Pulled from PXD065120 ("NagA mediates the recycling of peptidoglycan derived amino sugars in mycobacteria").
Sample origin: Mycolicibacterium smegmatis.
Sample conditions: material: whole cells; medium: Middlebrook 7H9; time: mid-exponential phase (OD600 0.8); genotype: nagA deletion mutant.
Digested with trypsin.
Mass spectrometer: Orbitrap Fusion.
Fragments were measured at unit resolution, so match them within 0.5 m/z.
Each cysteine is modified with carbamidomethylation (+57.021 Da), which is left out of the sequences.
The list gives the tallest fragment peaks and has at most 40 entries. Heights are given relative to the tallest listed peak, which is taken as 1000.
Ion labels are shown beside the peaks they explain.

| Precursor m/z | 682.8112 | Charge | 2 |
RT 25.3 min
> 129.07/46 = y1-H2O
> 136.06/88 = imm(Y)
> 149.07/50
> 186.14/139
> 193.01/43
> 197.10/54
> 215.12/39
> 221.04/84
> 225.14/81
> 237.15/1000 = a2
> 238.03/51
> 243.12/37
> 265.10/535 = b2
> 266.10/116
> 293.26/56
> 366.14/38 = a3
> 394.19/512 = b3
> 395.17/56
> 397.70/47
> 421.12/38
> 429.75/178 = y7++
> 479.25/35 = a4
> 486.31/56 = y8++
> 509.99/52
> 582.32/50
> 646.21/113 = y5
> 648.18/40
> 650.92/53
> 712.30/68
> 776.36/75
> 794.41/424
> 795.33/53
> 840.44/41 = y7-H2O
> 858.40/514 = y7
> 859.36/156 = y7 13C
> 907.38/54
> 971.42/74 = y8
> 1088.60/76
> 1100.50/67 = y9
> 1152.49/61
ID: TYEIPDSM(ox)QHK [0.90]
Calculated monoisotopic mass: 1363.6078 Da | Backbone bonds with an ion: 4 of 10 | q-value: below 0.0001